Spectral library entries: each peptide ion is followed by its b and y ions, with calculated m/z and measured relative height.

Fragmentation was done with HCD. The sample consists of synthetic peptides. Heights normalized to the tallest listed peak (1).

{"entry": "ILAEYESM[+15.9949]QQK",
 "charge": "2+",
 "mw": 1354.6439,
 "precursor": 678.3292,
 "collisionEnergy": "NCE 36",
 "productMz": [227.175,637.297,929.403,1129.483,766.340,298.213,1058.446,403.230,275.171,550.265,147.113,427.255,1242.567,465.205],
 "intensity": [1.000,0.350,0.280,0.260,0.230,0.210,0.130,0.110,0.100,0.090,0.070,0.040,0.040,0.030],
 "annotation": ["b2","y5","y7","y9","y6","b3","y8","y3","y2","y4","y1","b4","y10","y7^2"]}

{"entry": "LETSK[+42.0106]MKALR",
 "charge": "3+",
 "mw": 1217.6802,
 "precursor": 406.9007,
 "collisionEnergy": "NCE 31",
 "productMz": [488.784,618.376,438.260,487.335,394.744,359.240,788.481,875.513,175.119,553.305,243.134,288.203,309.691],
 "intensity": [1.000,0.960,0.770,0.650,0.480,0.450,0.380,0.330,0.310,0.300,0.180,0.130,0.010],
 "annotation": ["y8^2","y5","y7^2","y4","y6^2","y3","y6","y7","y1","y9^2","b2","y2","y5^2"]}

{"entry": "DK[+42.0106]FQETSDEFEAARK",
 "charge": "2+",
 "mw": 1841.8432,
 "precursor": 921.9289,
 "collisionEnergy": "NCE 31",
 "productMz": [286.140,1153.548,1282.591,1052.501,433.208,1410.650,850.442,1557.718,445.288,721.399,779.363,965.469,574.331,374.251,690.309,864.415,303.214,561.267,705.828,147.113],
 "intensity": [1.000,0.660,0.620,0.440,0.400,0.370,0.310,0.310,0.190,0.150,0.140,0.130,0.110,0.080,0.080,0.080,0.060,0.050,0.030,0.020],
 "annotation": ["b2","y10","y11","y9","b3","y12","y7","y13","y4","y6","y13^2","y8","y5","y3","b5","y14^2","y2","b4","y12^2","y1"]}

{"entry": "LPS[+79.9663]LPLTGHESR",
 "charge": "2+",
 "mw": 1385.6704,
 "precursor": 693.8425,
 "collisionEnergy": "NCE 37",
 "productMz": [896.458,686.322,448.733,175.119,799.406,585.274,262.151,211.144,1009.543,378.142,391.194,528.253,343.664,505.275],
 "intensity": [1.000,0.340,0.290,0.270,0.180,0.170,0.160,0.140,0.130,0.090,0.050,0.040,0.030,0.020],
 "annotation": ["y8","y6","y8^2","y1","y7","y5","y2","b2","y9","b3","y3","y4","y6^2","y9^2"]}

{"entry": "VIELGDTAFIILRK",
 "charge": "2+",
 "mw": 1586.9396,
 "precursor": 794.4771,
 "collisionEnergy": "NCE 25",
 "productMz": [688.401,1133.668,342.202,213.160,623.880,1375.794,1246.752,961.619,789.535,744.943,529.382,860.572,1076.646,416.298,455.286,642.466,303.214,627.335,799.420,728.383,946.488,512.308,567.338,147.113,1059.572,721.424,1172.656,1441.841,538.827,481.313],
 "intensity": [1.000,1.000,0.910,0.790,0.490,0.400,0.370,0.350,0.320,0.300,0.280,0.240,0.240,0.180,0.170,0.160,0.130,0.130,0.100,0.090,0.080,0.070,0.070,0.060,0.060,0.050,0.040,0.030,0.020,0.010],
 "annotation": ["y12^2","y10","b3","b2","y11^2","y12","y11","y8","y6","y13^2","y4","y7","y9","y3","b4","y5","y2","b6","b8","b7","b9","b5","y10^2","y1","b10","b13^2","b11","b13","y9^2","y8^2"]}

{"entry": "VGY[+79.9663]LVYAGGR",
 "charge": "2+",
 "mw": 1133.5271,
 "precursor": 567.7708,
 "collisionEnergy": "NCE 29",
 "productMz": [523.262,622.331,400.127,513.211,1035.466,360.199,735.415,978.444,289.162,612.279,157.097,518.237,175.119,232.140,775.343,846.380],
 "intensity": [1.000,0.510,0.470,0.460,0.360,0.330,0.330,0.270,0.200,0.150,0.100,0.070,0.020,0.020,0.020,0.010],
 "annotation": ["y5","y6","b3","b4","y9","y4","y7","y8","y3","b5","b2","y9^2","y1","y2","b6","b7"]}

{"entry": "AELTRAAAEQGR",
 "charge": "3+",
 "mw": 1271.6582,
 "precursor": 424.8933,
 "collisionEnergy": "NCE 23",
 "productMz": [536.797,480.254,601.318,201.087,560.279,360.199,489.242,429.731,713.394],
 "intensity": [1.000,0.190,0.160,0.150,0.040,0.030,0.030,0.020,0.020],
 "annotation": ["y10^2","y9^2","y11^2","b2","y5","y3","y4","y8^2","b7"]}

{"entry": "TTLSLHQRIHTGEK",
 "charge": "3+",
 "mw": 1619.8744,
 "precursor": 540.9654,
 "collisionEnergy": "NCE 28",
 "productMz": [709.897,653.362,203.103,760.421,553.297,609.839,737.892,484.767,644.860,147.113,434.225,333.177,571.283,594.336],
 "intensity": [1.000,0.540,0.170,0.150,0.130,0.090,0.060,0.040,0.040,0.030,0.020,0.010,0.010,0.010],
 "annotation": ["y12^2","b6","b2","y13^2","y9^2","y10^2","b13^2","y8^2","b11^2","y1","y4","y3","y5","b10^2"]}

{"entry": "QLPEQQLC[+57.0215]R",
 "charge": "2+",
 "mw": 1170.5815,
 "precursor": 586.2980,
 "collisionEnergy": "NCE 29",
 "productMz": [930.446,465.727,704.351,242.150,833.393,576.292,335.150,448.234,175.119,522.269,596.304],
 "intensity": [1.000,0.790,0.160,0.120,0.110,0.080,0.050,0.050,0.040,0.030,0.020],
 "annotation": ["y7","y7^2","y5","b2","y6","y4","y2","y3","y1","y8^2","b5"]}

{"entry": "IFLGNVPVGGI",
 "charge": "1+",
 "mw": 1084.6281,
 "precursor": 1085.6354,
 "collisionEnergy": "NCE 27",
 "productMz": [442.266,644.377,541.334,545.308,840.498,825.483,261.160,741.429,954.541,345.213,374.244,712.399,897.519],
 "intensity": [1.000,0.340,0.090,0.090,0.060,0.050,0.040,0.040,0.030,0.020,0.020,0.020,0.020],
 "annotation": ["y5","b6","y6","b5","b8","y9","b2","b7","b10","y4","b3","y8","b9"]}